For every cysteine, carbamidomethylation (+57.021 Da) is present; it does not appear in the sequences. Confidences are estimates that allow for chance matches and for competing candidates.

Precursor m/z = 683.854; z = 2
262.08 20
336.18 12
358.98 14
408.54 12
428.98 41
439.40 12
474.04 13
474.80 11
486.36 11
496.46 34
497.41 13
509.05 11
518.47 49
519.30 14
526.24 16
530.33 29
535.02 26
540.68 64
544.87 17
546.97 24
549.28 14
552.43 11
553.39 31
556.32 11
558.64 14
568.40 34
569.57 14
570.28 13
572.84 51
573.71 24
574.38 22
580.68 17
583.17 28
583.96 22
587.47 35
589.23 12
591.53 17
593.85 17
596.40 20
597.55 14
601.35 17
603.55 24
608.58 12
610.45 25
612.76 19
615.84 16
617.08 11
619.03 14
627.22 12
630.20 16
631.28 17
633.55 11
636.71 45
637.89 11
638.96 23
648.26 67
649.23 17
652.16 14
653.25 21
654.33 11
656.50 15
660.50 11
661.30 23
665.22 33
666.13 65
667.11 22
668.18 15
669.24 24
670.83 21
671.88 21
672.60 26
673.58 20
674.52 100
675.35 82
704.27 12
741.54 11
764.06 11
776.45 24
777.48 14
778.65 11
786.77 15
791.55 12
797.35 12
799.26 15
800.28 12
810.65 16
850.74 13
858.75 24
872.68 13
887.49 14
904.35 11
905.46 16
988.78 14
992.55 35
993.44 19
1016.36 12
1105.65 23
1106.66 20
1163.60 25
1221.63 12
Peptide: FNLSEKPAFEGK (0.99)
Elemental formula: C63H95N15O19
Calculated mass: 1365.6929 Da
Share of listed intensity explained: 21%
Species: Ceratopteris richardii
Residues whose order the peaks leave open: F1-N2, P7-A8, F9-E10, G11-K12
Labelled peaks:
262.08 b2+
553.39 y10++
574.38 b5-NH3+
648.26 y6+
649.23 y6+ iso1
674.52 prec-H2O++
776.45 y7+
777.48 y7+ iso1
887.49 b8+
905.46 y8+
992.55 y9+
993.44 y9+ iso1
1105.65 y10+
1106.66 y10+ iso1
1163.60 b10+

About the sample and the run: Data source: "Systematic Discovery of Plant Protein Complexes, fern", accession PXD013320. Sample origin: Ceratopteris richardii. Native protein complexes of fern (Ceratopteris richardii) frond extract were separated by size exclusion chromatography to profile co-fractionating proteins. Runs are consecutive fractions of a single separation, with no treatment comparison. The sample: run type: fraction series; material: frond extract; extract: native extract, size exclusion chromatography. enzyme=trypsin. Instrument for these spectra: Orbitrap Fusion. Fragments were measured at unit resolution, so match them within 0.5 m/z.